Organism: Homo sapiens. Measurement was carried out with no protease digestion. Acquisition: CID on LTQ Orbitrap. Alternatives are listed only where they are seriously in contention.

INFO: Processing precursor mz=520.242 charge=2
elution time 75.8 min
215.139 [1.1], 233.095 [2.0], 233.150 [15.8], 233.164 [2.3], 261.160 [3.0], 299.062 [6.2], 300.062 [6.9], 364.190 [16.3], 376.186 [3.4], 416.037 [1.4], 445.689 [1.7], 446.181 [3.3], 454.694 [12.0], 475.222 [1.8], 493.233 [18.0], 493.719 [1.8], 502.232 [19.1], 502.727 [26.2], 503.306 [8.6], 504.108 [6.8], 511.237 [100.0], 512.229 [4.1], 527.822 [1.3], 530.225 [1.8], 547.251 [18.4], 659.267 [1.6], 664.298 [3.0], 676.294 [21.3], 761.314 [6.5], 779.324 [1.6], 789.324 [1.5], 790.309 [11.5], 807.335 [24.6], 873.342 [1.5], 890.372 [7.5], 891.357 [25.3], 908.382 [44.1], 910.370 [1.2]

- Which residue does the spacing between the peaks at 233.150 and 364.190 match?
  The spacing of 131.040 matches methionine (M), whose residue mass is 131.040.

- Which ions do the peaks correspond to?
  - y2-H2O+, 215.139
- internal MT, 233.095
- y2+, 233.150
- a2+, 233.164
- b2+, 261.160
- y3+, 364.190
- b3+, 376.186
- y4-H2O+, 475.222
- y4+, 493.233
- p-H2O++, 511.237
- b5-NH3+, 530.225
- b5+, 547.251
- b6-NH3+, 659.267
- y6+, 664.298
- b6+, 676.294
- y7-H2O+, 761.314
- y7+, 779.324
- b7-H2O+, 789.324
- b7-NH3+, 790.309
- b7+, 807.335
- b8-H2O+, 890.372
- b8-NH3+, 891.357
- b8+, 908.382

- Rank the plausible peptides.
  1) FLDGNEMTL | 99%